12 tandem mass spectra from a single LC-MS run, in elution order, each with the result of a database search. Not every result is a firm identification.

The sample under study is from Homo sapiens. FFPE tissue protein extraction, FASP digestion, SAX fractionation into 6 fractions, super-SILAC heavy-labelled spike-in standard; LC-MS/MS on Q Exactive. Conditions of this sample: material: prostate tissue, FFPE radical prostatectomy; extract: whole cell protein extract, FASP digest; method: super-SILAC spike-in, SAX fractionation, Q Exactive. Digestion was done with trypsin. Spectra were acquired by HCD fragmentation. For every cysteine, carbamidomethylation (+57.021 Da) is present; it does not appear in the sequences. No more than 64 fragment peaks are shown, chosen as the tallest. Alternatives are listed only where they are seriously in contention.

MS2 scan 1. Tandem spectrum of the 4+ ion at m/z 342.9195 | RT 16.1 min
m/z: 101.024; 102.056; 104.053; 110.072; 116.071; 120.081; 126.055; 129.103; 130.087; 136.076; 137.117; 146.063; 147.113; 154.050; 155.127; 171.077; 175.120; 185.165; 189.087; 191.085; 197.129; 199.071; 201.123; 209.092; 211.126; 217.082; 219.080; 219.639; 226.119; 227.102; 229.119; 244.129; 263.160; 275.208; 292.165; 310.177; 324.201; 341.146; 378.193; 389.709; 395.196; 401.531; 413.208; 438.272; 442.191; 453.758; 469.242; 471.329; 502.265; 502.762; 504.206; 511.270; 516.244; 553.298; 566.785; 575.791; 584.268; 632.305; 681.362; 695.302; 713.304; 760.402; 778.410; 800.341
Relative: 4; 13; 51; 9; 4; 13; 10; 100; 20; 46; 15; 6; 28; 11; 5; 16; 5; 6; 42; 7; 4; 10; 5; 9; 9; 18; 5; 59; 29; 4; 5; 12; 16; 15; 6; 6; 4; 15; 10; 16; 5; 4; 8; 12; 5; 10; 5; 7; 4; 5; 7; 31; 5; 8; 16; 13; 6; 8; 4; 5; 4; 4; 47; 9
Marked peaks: 102.056 -> immonium E; 104.053 -> immonium M; 129.103 -> y1-H2O; 130.087 -> y1-NH3; 136.076 -> immonium Y; 147.113 -> y1; 189.087 -> internal SE-CO; 191.085 -> a2; 199.071 -> internal SE-H2O; 211.126 -> y3-NH3^2; 217.082 -> internal SE; 219.080 -> b2; 219.639 -> y3^2; 226.119 -> internal PQ; 244.129 -> internal DK; 275.208 -> y2; 292.165 -> internal YK; 341.146 -> internal PQD; 389.709 -> y6^2; 413.208 -> y10^3; 438.272 -> y3; 453.758 -> y7^2; 469.242 -> internal DKPQ; 502.265 -> y8-H2O^2; 502.762 -> y8-NH3^2; 504.206 -> internal PQDY; 511.270 -> y8^2; 553.298 -> y4; 566.785 -> y9-H2O^2; 575.791 -> y9^2; 632.305 -> internal PQDYK; 681.362 -> y5; 760.402 -> y6-H2O; 778.410 -> y6
Sequence: MSEDKPQDYKK (99%)

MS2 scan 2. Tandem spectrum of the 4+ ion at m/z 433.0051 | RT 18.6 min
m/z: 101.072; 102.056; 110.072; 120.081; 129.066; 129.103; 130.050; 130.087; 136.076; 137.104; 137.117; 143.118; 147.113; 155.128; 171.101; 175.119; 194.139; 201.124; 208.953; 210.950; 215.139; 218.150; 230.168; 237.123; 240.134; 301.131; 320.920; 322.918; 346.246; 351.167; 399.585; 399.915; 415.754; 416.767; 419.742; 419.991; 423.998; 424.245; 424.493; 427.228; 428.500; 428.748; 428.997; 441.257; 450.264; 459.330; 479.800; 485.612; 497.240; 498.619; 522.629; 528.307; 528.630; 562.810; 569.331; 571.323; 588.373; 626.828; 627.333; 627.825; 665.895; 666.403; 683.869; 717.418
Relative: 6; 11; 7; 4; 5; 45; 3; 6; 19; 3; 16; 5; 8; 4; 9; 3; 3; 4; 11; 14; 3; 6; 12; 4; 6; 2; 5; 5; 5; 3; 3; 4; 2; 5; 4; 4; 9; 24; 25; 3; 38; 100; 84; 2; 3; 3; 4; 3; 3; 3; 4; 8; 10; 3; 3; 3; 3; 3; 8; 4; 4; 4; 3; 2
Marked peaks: 101.072 -> a1; 102.056 -> immonium E; 120.081 -> b2-H2O^2; 129.103 -> y1-H2O; 130.087 -> y1-NH3; 147.113 -> y1; 201.124 -> y2-NH3; 218.150 -> y2; 230.168 -> y4^2; 240.134 -> b2-NH3; 346.246 -> y3; 415.754 -> y7^2; 428.500 -> precursor-H2O^4; 428.748 -> precursor-NH3^4; 428.997 -> precursor-NH3^4 M+1; 459.330 -> y4; 479.800 -> y8^2; 497.240 -> b4-H2O; 528.307 -> b13^3; 562.810 -> b9-NH3^2; 571.323 -> b9^2; 588.373 -> y5; 626.828 -> b10-H2O^2; 627.333 -> b10-NH3^2; 683.869 -> b11-NH3^2; 717.418 -> y6
Sequence: QKEEQKKLEELKAK (99%)

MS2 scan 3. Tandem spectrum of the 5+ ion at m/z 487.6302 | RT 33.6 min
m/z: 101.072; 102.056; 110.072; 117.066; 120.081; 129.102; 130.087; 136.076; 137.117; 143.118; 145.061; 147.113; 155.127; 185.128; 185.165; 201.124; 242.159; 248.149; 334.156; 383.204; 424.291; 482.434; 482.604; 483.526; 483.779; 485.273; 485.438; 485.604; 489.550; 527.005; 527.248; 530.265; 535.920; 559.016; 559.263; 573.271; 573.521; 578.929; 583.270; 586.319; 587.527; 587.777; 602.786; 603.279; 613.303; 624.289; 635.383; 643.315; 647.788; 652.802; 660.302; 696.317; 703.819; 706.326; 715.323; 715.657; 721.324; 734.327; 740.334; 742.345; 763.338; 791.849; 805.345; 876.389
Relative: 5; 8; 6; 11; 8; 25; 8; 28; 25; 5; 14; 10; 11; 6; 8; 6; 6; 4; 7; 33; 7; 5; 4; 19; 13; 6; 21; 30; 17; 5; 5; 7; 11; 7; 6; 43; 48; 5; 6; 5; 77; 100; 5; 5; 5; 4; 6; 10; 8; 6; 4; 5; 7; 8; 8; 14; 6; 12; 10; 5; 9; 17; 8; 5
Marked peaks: 101.072 -> immonium Q; 102.056 -> immonium E; 117.066 -> a2; 129.102 -> y1-H2O; 130.087 -> y1-NH3; 136.076 -> immonium Y; 145.061 -> b2; 147.113 -> y1; 383.204 -> y8^2; 535.920 -> y14^3; 578.929 -> y15^3; 696.317 -> b12^2; 763.338 -> b21^3
Sequence: SGGQVRDEYRQDYDAGRGGYGK (90%)

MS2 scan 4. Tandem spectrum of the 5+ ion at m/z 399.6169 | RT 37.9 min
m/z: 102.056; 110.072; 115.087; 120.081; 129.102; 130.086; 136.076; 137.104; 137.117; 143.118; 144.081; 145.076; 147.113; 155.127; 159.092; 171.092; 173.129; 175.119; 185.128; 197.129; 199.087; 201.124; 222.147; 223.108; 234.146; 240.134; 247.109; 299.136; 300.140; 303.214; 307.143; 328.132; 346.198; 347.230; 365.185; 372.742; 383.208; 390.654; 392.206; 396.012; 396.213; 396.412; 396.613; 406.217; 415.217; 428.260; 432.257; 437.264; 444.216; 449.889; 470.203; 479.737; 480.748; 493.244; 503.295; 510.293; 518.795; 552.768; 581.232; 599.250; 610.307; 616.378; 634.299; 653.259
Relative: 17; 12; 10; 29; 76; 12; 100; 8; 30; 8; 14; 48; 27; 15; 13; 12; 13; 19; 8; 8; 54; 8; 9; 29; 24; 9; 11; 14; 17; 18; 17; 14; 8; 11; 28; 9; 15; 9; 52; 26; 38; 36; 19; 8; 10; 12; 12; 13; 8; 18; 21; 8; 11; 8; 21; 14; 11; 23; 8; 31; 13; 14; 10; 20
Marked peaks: 102.056 -> immonium E; 136.076 -> immonium Y; 159.092 -> immonium W; 175.119 -> y1; 303.214 -> y2; 346.198 -> y8^3; 372.742 -> y6^2; 396.012 -> precursor-H2O^5; 396.213 -> precursor-NH3^5; 396.412 -> precursor-NH3^5 M+1; 396.613 -> precursor-NH3^5 M+2; 406.217 -> b6-H2O^2; 415.217 -> b6^2; 428.260 -> y7-H2O^2; 432.257 -> y3; 437.264 -> y7^2; 479.737 -> b7^2; 503.295 -> y4; 518.795 -> y8^2; 616.378 -> y5
Sequence: RKWDKDEYEKLAEKR (99%)

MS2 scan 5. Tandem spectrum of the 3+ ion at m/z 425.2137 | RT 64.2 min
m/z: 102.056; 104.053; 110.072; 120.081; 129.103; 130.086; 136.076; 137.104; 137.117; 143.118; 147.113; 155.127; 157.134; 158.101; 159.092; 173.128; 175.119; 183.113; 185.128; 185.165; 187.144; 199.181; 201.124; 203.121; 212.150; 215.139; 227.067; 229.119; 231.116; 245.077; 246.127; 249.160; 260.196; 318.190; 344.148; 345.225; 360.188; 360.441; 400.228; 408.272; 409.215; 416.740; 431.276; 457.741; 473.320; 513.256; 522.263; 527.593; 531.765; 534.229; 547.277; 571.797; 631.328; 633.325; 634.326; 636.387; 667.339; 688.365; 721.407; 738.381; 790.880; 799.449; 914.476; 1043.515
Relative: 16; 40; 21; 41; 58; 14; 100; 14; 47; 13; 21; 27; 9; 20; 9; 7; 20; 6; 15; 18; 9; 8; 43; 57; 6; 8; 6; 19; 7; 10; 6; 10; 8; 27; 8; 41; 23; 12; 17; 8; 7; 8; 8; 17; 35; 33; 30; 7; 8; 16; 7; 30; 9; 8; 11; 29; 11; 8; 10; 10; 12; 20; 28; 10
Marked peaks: 102.056 -> immonium E; 104.053 -> immonium M; 136.076 -> immonium Y; 175.119 -> y1; 201.124 -> internal VE-CO; 203.121 -> a2; 227.067 -> internal ED-H2O; 229.119 -> internal VE; 231.116 -> b2; 245.077 -> internal ED; 344.148 -> internal VED; 345.225 -> y3; 400.228 -> y6^2; 457.741 -> y7^2; 473.320 -> y4; 513.256 -> y8-H2O^2; 522.263 -> y8^2; 571.797 -> y9^2; 636.387 -> y5; 799.449 -> y6; 914.476 -> y7; 1043.515 -> y8
Sequence: MVEDYYKGIR (99%)

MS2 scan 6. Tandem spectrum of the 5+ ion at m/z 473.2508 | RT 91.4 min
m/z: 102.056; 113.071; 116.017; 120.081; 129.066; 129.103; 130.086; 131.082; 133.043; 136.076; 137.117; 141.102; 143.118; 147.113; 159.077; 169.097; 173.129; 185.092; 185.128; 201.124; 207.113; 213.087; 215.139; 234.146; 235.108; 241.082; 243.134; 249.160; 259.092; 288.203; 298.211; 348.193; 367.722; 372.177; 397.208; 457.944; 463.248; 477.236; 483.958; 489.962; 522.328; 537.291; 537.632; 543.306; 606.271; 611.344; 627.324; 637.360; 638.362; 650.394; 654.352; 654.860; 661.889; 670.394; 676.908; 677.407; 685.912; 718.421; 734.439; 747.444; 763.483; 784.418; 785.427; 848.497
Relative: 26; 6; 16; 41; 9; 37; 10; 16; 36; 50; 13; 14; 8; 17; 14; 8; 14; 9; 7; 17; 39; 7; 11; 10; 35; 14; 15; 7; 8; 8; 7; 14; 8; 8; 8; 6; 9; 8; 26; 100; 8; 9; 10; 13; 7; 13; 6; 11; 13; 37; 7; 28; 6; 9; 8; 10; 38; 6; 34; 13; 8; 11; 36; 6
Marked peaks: 102.056 -> immonium E; 129.103 -> y1-H2O; 130.086 -> y1-NH3; 133.043 -> immonium C(cam); 136.076 -> immonium Y; 141.102 -> internal PA-CO; 147.113 -> y1; 169.097 -> internal PA; 207.113 -> a2; 215.139 -> internal TL; 234.146 -> y2; 235.108 -> b2; 241.082 -> internal EE-H2O; 243.134 -> internal LE; 259.092 -> internal EE; 348.193 -> b3; 372.177 -> internal LEE; 397.208 -> y3; 477.236 -> b4; 489.962 -> y12^3; 543.306 -> y13^3; 650.394 -> y10^2; 676.908 -> y11-H2O^2; 677.407 -> y11-H2O^2 M+1; 685.912 -> y11^2; 734.439 -> y12^2; 784.418 -> y6-NH3
Sequence: AYLEEECPATLRKYLKYSK (99%)

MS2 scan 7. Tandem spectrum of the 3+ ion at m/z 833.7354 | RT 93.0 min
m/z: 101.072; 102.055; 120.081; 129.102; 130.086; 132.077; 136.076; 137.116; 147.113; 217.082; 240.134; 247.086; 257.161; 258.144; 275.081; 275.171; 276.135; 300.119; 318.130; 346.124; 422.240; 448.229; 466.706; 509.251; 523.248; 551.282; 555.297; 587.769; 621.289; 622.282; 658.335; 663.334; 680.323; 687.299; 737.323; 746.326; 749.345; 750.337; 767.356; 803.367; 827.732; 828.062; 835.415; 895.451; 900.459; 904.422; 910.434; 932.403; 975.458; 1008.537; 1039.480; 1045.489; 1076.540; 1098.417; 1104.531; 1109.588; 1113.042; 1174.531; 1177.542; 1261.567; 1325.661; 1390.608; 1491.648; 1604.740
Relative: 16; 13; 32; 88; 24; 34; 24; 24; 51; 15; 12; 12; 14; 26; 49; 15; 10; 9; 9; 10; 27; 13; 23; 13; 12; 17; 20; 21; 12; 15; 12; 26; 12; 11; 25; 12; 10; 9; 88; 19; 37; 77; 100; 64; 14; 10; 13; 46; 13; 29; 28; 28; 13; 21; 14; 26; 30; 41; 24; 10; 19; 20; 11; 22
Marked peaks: 101.072 -> immonium Q; 102.055 -> immonium E; 120.081 -> immonium F; 129.102 -> y1-H2O; 130.086 -> y1-NH3; 147.113 -> y1; 217.082 -> internal ES; 247.086 -> a2; 257.161 -> y2-H2O; 258.144 -> y2-NH3; 275.081 -> b2; 275.171 -> y2; 276.135 -> internal FQ; 300.119 -> internal SET-H2O; 318.130 -> internal SET; 346.124 -> internal ESE; 422.240 -> y3; 448.229 -> y7^2; 466.706 -> b7^2; 523.248 -> b8^2; 551.282 -> y4; 555.297 -> y9^2; 587.769 -> b9^2; 622.282 -> b10-H2O^2; 658.335 -> internal PRFQE; 663.334 -> y11^2; 680.323 -> y5; 687.299 -> b11-NH3^2; 737.323 -> b12-H2O^2; 746.326 -> b12^2; 749.345 -> y6-H2O; 750.337 -> y6-NH3; 767.356 -> y6; 803.367 -> b6; 827.732 -> precursor-H2O^3; 828.062 -> precursor-NH3^3; 895.451 -> y7; 910.434 -> b15^2; 932.403 -> b7; 1008.537 -> y8; 1039.480 -> b17^2; 1045.489 -> b8; 1109.588 -> y9; 1174.531 -> b9; 1261.567 -> b10; 1325.661 -> y11; 1390.608 -> b11; 1491.648 -> b12; 1604.740 -> b13
Sequence: NCPRFQELESETLKSEEFQK (99%)

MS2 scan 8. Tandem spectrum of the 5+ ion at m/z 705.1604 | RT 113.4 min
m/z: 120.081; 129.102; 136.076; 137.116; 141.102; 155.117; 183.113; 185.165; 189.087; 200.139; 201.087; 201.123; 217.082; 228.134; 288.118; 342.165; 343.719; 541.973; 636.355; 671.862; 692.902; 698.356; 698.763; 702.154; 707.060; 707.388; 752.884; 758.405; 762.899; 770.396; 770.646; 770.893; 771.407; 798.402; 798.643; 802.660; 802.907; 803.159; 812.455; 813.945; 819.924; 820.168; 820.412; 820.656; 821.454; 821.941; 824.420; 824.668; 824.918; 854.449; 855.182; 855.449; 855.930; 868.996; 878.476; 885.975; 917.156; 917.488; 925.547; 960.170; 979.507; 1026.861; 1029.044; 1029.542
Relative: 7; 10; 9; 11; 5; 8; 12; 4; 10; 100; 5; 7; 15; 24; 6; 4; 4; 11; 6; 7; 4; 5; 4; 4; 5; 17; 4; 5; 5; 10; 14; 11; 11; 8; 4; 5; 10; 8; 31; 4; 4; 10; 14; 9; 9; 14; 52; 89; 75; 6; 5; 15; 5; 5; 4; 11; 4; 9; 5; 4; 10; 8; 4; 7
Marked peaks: 129.102 -> y1-H2O; 136.076 -> immonium Y; 200.139 -> a2; 201.123 -> y2-NH3; 228.134 -> b2; 288.118 -> internal SEA; 343.719 -> y6^2; 636.355 -> y11^2; 671.862 -> y12^2; 707.388 -> y13^2; 762.899 -> y14-NH3^2; 771.407 -> y14^2; 821.941 -> y15^2; 878.476 -> y16^2; 917.156 -> y24^3; 917.488 -> y24^3 M+1; 960.170 -> y25^3; 979.507 -> y18^2; 1026.861 -> y27^3; 1029.044 -> y19^2; 1029.542 -> y9
Sequence: NISEAEEWYKSKVSDLTQAANKNNDALRQAK (90%)

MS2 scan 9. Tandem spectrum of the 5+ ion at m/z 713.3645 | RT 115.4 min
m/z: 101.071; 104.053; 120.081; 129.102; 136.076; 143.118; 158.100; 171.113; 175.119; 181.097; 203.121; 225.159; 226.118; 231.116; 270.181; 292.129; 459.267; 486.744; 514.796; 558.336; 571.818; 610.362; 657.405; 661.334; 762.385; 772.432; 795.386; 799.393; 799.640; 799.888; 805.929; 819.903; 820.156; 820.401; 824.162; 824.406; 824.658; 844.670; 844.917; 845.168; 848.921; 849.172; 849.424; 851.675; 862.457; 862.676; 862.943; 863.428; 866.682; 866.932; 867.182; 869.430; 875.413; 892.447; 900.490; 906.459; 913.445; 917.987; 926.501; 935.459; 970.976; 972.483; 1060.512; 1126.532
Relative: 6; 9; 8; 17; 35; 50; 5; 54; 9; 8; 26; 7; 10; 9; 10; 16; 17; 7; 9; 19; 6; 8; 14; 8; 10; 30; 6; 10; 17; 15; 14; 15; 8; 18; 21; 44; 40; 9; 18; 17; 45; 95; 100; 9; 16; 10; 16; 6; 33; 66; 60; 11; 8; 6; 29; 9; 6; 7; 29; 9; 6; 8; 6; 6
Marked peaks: 101.071 -> immonium Q; 104.053 -> immonium M; 120.081 -> immonium F; 136.076 -> immonium Y; 143.118 -> a2; 171.113 -> b2; 175.119 -> y1; 270.181 -> b3; 459.267 -> y4; 514.796 -> y9^2; 558.336 -> y5; 571.818 -> y10^2; 657.405 -> y6; 762.385 -> y13^2; 772.432 -> y7; 819.903 -> y14^2; 820.401 -> y14^2 M+1; 900.490 -> y8; 906.459 -> b15^2
Sequence: VAVVQYSDRTRPEFYLN[Deamidated]SYMNKQDVVNAVR (85%); alternatively other (15%)

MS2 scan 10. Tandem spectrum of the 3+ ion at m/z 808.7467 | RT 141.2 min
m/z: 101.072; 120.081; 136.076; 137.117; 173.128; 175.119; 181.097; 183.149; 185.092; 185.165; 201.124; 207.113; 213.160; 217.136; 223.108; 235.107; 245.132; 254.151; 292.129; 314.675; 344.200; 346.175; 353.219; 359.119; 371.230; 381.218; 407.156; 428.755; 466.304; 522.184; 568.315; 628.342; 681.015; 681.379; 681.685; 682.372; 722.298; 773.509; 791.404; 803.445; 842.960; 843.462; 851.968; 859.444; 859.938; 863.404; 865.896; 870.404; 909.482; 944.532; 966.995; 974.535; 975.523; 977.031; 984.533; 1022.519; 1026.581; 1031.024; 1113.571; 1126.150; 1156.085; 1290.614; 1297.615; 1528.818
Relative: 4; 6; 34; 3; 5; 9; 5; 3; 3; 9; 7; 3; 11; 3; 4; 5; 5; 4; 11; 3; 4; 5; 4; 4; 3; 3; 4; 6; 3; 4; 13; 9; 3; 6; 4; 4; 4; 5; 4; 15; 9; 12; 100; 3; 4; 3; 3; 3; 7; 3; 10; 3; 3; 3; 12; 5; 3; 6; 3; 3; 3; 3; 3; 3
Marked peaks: 101.072 -> immonium Q; 120.081 -> immonium F; 136.076 -> immonium Y; 173.128 -> a2; 175.119 -> y1; 201.124 -> b2; 292.129 -> internal YQ; 346.175 -> b3-H2O; 359.119 -> internal QN[Deamidated]D; 407.156 -> internal YQN[Deamidated]; 428.755 -> y7^2; 522.184 -> internal YQN[Deamidated]D; 681.379 -> y12^2; 722.298 -> b6; 803.445 -> y14^2; 842.960 -> y15-H2O^2; 843.462 -> y15-NH3^2; 851.968 -> y15^2; 909.482 -> y16^2; 966.995 -> y17^2; 1022.519 -> y18-NH3^2; 1031.024 -> y18^2
Sequence: LSYQN[Deamidated]DPPFGSYVVPITVRDR (98%)

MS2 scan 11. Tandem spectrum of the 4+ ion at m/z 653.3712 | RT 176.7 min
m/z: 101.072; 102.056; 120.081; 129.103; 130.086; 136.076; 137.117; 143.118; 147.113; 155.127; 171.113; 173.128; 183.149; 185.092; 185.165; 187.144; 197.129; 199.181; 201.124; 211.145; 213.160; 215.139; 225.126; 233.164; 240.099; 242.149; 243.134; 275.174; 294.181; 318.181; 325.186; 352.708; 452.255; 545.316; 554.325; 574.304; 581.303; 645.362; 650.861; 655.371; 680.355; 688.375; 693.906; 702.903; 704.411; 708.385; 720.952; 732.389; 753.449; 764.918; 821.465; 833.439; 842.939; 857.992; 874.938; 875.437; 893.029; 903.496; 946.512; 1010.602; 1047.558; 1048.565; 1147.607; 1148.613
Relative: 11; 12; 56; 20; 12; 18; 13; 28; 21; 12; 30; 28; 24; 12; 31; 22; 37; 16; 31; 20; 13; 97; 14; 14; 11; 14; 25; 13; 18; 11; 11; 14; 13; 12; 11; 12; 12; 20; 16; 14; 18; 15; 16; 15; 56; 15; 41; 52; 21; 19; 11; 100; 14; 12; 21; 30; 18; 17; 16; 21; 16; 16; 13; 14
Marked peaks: 101.072 -> immonium Q; 102.056 -> a1; 129.103 -> y1-H2O; 130.086 -> y1-NH3; 147.113 -> y1; 215.139 -> a2; 225.126 -> b2-H2O; 243.134 -> b2; 275.174 -> y2; 645.362 -> y5; 732.389 -> y6; 833.439 -> y7; 946.512 -> y8; 1047.558 -> y9; 1048.565 -> y9 M+1; 1148.613 -> y10
Sequence: ELPSLEQKLLTPITTLTSEQIQK (90%)

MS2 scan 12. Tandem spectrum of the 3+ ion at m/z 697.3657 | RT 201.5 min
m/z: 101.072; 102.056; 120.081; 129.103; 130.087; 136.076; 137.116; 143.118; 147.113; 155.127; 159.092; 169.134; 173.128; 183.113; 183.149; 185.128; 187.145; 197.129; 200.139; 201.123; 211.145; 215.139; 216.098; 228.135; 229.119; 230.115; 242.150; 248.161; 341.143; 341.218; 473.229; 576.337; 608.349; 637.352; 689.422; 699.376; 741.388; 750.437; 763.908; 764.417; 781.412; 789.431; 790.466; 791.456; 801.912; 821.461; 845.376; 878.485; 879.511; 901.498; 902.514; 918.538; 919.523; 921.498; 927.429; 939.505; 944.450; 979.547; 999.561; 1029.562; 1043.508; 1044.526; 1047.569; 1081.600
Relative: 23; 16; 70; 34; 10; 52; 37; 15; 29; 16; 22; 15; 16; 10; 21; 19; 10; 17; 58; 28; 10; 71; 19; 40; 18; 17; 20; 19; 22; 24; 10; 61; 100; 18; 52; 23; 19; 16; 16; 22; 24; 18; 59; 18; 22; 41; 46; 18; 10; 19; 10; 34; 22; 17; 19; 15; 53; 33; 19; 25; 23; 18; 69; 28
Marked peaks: 101.072 -> immonium Q; 102.056 -> immonium E; 129.103 -> y1-H2O; 130.087 -> y1-NH3; 147.113 -> y1; 159.092 -> immonium W; 248.161 -> y2; 576.337 -> y5; 689.422 -> y6; 790.466 -> y7; 845.376 -> b7; 901.498 -> y8-NH3; 918.538 -> y8; 927.429 -> b8-NH3; 944.450 -> b8; 1029.562 -> y9-H2O; 1043.508 -> b9; 1047.569 -> y9
Sequence: VN[Deamidated]QWTTNVVEQTLSQLTK (60%); alternatively VNQWTTN[Deamidated]VVEQTLSQLTK (25%); alternatively VNQ[Deamidated]WTTNVVEQTLSQLTK (10%)
The peaks do not settle the modification site.